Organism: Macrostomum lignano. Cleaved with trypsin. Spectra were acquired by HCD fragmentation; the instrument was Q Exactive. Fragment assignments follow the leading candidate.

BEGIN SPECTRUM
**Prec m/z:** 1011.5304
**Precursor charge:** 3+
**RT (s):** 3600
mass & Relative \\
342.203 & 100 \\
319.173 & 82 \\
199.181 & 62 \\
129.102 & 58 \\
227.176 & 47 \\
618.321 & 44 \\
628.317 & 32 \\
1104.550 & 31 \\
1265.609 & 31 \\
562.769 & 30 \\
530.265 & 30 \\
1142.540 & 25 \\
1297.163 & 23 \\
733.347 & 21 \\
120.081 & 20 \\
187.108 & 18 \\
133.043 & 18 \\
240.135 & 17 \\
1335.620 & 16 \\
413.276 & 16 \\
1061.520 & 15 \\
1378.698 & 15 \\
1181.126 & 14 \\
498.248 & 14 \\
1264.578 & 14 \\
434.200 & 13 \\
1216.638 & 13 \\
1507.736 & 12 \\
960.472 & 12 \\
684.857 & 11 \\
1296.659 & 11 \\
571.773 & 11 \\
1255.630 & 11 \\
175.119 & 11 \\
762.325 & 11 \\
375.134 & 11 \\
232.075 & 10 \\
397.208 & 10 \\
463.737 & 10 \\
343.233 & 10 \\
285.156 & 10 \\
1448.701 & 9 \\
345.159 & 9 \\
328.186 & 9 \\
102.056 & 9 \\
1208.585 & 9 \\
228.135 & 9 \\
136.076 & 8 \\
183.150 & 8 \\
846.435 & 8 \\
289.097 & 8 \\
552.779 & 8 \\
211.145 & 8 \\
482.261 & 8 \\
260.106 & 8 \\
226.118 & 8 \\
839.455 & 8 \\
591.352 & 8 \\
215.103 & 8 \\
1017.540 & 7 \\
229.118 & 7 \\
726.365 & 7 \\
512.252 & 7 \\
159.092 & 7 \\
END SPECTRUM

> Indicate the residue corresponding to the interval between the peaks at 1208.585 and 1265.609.
gap=57.024; residue=glycine (G); residue mass=57.021

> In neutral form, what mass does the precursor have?
With 1.00728 as the proton mass, (m/z − 1.00728) × 3 = 3031.569 Da.

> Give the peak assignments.
y1 = 175.119 | y3 = 319.173 | y4 = 434.200 | y6 = 618.321 | y7 = 733.347 | y8 = 846.435 | y9 = 960.472 | y10 = 1061.520 | y11 = 1208.585 | y12 = 1265.609 | y13 = 1378.698 | y14 = 1507.736 | y24(2+) = 1181.126 | y25(2+) = 1216.638 | y26(2+) = 1296.659 | b2 = 227.176 | b3 = 342.203 | a2 = 199.181 | internal DV-CO = 187.108 | internal DV = 215.103 | internal NI = 228.135 | internal LD = 229.118 | internal C[+57.0215]A = 232.075 | internal VC[+57.0215] = 260.106 | internal GLGG = 285.156 | internal C[+57.0215]AG = 289.097 | internal LDV = 328.186 | internal DVC[+57.0215] = 375.134 | immonium E = 102.056 | immonium F = 120.081 | immonium C(cam) = 133.043 | y26(2+) iso1 = 1297.163

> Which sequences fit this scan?
ILDVC[+57.0215]AGTGLGGVALKELGFTNIDAIDGSR - 99%

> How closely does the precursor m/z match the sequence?
We calculate m/z 1011.5289, so the error is +1.5 ppm.